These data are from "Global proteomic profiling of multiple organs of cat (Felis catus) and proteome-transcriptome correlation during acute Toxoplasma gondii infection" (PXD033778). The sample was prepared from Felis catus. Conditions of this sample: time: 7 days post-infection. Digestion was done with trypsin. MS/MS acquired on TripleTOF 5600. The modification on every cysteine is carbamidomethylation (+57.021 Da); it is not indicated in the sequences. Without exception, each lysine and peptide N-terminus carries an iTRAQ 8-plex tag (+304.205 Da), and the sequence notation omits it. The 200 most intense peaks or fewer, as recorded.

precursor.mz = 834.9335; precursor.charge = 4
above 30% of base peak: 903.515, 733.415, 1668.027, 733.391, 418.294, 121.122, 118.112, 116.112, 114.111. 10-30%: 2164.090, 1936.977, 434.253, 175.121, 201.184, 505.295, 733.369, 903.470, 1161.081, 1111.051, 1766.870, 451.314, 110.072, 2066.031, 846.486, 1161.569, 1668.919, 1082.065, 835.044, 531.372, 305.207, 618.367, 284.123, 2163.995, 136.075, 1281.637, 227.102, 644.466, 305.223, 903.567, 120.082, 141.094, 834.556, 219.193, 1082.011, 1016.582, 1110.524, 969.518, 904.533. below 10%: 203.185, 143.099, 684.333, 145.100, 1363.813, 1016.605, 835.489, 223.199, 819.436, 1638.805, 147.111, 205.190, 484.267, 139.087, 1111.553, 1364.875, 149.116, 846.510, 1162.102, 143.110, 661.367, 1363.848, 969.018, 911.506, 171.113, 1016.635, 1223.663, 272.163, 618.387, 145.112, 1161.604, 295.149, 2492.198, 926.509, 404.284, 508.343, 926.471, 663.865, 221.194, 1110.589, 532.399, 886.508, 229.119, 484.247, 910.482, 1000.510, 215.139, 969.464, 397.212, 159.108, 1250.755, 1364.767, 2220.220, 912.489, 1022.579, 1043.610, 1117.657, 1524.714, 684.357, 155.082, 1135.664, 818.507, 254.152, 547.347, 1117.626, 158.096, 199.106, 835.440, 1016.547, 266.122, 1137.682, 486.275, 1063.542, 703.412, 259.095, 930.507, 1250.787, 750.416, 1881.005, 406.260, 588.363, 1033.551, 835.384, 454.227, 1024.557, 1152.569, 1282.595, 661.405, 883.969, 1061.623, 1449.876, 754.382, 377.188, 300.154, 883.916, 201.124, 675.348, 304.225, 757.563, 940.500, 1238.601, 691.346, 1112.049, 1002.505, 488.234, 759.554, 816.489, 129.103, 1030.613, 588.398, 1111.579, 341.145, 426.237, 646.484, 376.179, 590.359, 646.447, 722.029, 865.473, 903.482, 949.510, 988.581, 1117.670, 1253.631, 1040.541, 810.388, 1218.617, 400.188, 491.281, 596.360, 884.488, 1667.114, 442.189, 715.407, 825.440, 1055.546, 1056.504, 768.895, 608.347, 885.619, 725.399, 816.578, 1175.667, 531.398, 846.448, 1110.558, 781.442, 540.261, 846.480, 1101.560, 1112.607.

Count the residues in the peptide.
Peptide length = 28 residues.

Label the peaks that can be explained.
mz,ion
175.121,y1
484.267,y4
684.333,y6
926.471,y8
1524.714,y13
1766.870,y15
940.500,y16++
1936.977,y17
2066.031,y18
1110.558,y20++
1161.081,y21++
434.253,b1
505.295,b2
618.367,b3
733.391,b4
846.486,b5
903.515,b6
1016.582,b7
1117.657,b8
158.096,y1-NH3
295.149,y2-NH3
1101.560,y20-H2O++
1152.569,y21-NH3++
715.407,b4-H2O
406.260,a1
254.152,GIT-H2O internal
272.163,GIT internal
284.123,GPE internal
300.154,ALD internal
341.145,GPEG internal
397.212,PEGI internal
110.072,Imm-H
114.111,tag reporter
116.112,tag reporter
118.112,tag reporter
121.122,tag reporter

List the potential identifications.
EALDLGITGPEGIEISRPEELEAEATHR (prob. 99%)

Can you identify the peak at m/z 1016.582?
The ion at m/z 1016.582 is b7, corresponding to the first 7 residues (EALDLGI), charge 1+.